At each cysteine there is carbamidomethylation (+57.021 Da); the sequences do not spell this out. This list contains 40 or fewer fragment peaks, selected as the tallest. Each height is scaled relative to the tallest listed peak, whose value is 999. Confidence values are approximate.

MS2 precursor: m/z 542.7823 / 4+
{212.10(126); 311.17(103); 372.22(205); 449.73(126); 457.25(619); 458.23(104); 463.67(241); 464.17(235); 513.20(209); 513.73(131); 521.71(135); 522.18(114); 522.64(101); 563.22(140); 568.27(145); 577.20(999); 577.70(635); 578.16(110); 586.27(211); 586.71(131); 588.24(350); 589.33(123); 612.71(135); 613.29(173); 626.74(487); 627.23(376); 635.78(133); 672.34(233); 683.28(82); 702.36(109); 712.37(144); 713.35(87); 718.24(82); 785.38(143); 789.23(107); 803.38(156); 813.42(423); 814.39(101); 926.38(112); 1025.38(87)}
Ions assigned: y4 = 457.25, y6 +SQ = 672.34, y7 +L = 785.38, y8++ +L = 449.73, y10++ +QV = 563.22, y11++ +V = 613.29, b5++ = 311.17, b9++ = 522.18, b10++ +Q = 586.27, b11++ +V = 635.78, y5-NH3 = 568.27, b6-H2O = 718.24, b7-H2O = 789.23, b8-H2O = 926.38, b9-H2O = 1025.38, b9-H2O++ = 513.20, b10-H2O++ = 577.20, b11-H2O++ = 626.74, b12-H2O++ = 683.28, y4 isotope = 458.23
Putative peptide: EPQHEDAHVQVLLSQPNVK [0.90]
Modified residues: none
Theoretical neutral mass: 2167.1022 Da
Precursor mass error: -1.0 ppm
Share of listed intensity explained: 52%
Bonds covered: 8 of 18
From protein: Thioredoxin-disulfide reductase (Tery_1699, Q114W0)
Location: 178-196
Protein's organism: Trichodesmium erythraeum
Order not shown by the fragments: E1-E5, D6-H8, S14-Q15, P16-K19

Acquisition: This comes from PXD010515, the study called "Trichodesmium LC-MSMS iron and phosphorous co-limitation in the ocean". Sample source (organism): Trichodesmium erythraeum IMS101. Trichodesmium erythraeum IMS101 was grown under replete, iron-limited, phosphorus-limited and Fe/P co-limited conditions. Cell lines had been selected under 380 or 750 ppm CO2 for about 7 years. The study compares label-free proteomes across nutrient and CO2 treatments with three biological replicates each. Sample conditions: strain: IMS101. Protease for the digest: trypsin. The instrument was Orbitrap Fusion. Fragments were measured at unit resolution, so match them within 0.5 m/z.